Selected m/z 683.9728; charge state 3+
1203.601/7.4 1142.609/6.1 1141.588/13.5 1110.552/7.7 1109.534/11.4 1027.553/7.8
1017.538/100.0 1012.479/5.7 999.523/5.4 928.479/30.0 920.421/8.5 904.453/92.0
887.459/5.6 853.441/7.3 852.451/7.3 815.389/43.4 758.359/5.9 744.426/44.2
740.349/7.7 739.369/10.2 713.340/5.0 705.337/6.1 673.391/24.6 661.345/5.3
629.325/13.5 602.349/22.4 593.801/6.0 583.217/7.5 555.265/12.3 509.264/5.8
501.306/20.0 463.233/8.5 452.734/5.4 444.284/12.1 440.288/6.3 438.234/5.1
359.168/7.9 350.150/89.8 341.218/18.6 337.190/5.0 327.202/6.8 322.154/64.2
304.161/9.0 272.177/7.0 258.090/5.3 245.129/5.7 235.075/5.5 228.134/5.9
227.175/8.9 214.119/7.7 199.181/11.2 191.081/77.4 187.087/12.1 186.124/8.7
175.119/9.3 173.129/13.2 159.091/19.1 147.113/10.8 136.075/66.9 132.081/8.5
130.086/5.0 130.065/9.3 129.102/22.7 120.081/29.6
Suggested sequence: SM[+15.9949]QGYPFNPC[+57.0215]LTEAQYK - very strong
Mods: oxidation on M2 and carbamidomethylation on C10
Formula: C90H132N22O29S2
Mass error: -0.3 ppm
Share of listed intensity explained: 18%
Cleavages seen: 9 of 16
Precursor neutral mass: 2048.897 Da
Order not shown by the fragments: S1-M2, Q3-Y5, P6-N8, T12-E13, Q15-Y16
Fragment ions:
y1	147.113
y3	438.234
y4	509.264
y6	739.369
y7	852.451
y8	1012.479
y9	1109.534
y9^2+	555.265
b2	235.075
b5	583.217
y1-H2O	129.102
y1-NH3	130.086
imm F	120.081
imm Y	136.075

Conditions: Proteins were cut into peptides with trypsin. The mass spectrometer was Q Exactive HF.